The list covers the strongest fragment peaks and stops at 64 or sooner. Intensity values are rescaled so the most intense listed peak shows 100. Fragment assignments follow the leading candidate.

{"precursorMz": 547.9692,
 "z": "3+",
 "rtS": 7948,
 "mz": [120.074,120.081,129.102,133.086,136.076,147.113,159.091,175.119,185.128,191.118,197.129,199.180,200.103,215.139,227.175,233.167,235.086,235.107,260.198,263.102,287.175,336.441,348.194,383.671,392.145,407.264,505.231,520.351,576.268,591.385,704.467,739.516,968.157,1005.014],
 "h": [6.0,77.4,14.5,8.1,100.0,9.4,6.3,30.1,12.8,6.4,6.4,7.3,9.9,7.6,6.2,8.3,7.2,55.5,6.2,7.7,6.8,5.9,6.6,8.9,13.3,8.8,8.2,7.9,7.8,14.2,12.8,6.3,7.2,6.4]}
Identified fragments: y1 +K (147.11) | y2 +L (260.20) | y3 +F (407.26) | y4 +L (520.35) | y5 +A (591.39) | y6 +L (704.47) | b2 +DF (263.10) | b3 +E (392.15) | b4 +L (505.23) | b5 +A (576.27) | y1-H2O (129.10) | a2 (235.11) | LA internal (185.13) | AQ internal (200.10) | AYL internal (348.19) | F immonium (120.08) | Y immonium (136.08)
Peptide call: DFELAQAYLALFLK
ID confidence: 99%
Modifications: none; Molecular formula: C80H120N16O21; Monoisotopic mass: 1640.8814 Da; Intensity explained: 73%; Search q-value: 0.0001; Protein match: WD repeat-containing protein 36 (WDR36, Q8NI36); Position in protein: 833-846; Species: Homo sapiens; Measured neutral mass: 1640.886 Da; Order taken from the database: D1-F2, Q6-Y8

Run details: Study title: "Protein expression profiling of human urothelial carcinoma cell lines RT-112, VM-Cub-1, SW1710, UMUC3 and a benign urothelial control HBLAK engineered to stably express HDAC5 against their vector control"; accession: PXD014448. Sample: Homo sapiens. The study examines how stable lentiviral overexpression of HDAC5 changes the proteome of four urothelial carcinoma cell lines (RT112, VM-Cub-1, SW1710, UM-UC-3), each compared with its vector-only control. A benign immortalized urothelial cell line (HBLAK) with vector only was included as a non-cancerous reference. The sample: strain: UM-UC-3; material: cultured cells; genotype: empty vector control; health: urothelial carcinoma; medium: DMEM GlutaMAX with 10% fetal calf serum. Peptides were generated by digestion with trypsin. The mass spectrometer used was Q Exactive, with HCD as the fragmentation method.